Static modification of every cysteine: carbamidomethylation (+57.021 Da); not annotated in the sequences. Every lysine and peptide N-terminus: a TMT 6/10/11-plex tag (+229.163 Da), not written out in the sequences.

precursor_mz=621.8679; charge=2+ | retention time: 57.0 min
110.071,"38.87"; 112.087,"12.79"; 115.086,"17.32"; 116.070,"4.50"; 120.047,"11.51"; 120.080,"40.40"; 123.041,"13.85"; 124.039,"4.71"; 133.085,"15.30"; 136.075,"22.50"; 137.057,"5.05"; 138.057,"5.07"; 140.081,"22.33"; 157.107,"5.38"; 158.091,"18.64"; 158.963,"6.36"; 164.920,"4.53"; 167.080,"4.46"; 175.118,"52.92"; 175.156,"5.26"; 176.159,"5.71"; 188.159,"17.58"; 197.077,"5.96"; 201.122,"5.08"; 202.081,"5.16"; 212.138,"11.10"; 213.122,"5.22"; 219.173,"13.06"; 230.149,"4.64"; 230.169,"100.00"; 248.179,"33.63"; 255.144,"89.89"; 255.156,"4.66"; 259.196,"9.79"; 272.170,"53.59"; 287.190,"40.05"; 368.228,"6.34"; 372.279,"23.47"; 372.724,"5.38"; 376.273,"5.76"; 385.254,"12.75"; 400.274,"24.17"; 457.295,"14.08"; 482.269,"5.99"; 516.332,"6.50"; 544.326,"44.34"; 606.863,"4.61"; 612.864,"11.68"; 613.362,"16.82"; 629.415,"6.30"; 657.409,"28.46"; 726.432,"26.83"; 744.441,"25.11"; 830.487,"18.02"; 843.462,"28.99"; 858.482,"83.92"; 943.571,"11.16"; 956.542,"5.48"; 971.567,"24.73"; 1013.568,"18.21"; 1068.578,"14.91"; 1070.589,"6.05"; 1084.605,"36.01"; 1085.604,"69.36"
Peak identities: 112.087 -> immonium R-NH3; 157.107 -> y1-H2O; 158.091 -> y1-NH3; 175.118 -> y1; 201.122 -> int(SL); 202.081 -> int(SN); 230.169 -> cleaved tag; 255.144 -> y2-NH3; 259.196 -> a1; 272.170 -> y2; 287.190 -> b1; 368.228 -> y3-NH3; 372.279 -> a2; 385.254 -> y3; 400.274 -> b2; 457.295 -> b3; 482.269 -> y4-NH3; 516.332 -> a4; 544.326 -> b4; 612.864 -> parent-H2O^2; 613.362 -> parent-H2O^2 M+1; 629.415 -> a5; 657.409 -> b5; 726.432 -> b6-H2O; 744.441 -> b6; 830.487 -> a7; 843.462 -> y8; 858.482 -> b7; 943.571 -> a8; 956.542 -> y9; 971.567 -> b8
Peptide matches:
1) GLGSLSNLPR, probability 99%
Molecular formula: C51[13C]4H96N15[15N]O16; Precursor error: -6.6 ppm; Bond coverage: 9 of 9; Protein: SH2 domain-containing protein 3C (Sh2d3c, Q9QZS8); Residues: 19-28

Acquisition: The sample analysed here came from Mus musculus. Protease for the digest: trypsin. Instrument = Q Exactive Plus; fragmentation = HCD.